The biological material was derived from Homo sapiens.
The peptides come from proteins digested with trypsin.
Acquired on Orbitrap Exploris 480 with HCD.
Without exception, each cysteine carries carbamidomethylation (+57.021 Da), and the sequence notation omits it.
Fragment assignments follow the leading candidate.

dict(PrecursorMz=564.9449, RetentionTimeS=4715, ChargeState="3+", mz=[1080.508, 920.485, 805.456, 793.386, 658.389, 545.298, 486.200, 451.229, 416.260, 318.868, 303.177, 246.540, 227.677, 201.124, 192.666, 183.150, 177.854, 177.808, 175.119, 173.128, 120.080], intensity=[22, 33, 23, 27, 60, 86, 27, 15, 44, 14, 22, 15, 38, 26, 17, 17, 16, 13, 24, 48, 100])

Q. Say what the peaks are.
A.
175.119 → y1 +R
303.177 → y2 +Q
416.260 → y3 +L
545.298 → y4 +E
658.389 → y5 +L
805.456 → y6 +F
920.485 → y7 +D
1080.508 → y8 +C
201.124 → b2 +TV
173.128 → a2
486.200 → PICD internal
120.080 → immonium F

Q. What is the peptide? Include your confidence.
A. {"TVDSPICDFLELQR": "very strong, 99%"}

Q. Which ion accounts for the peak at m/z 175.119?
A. The ion y1 accounts for m/z 175.119: the last residue (R), charge 1+.

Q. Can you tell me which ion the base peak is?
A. The ion immonium F accounts for m/z 120.080: the immonium ion of phenylalanine.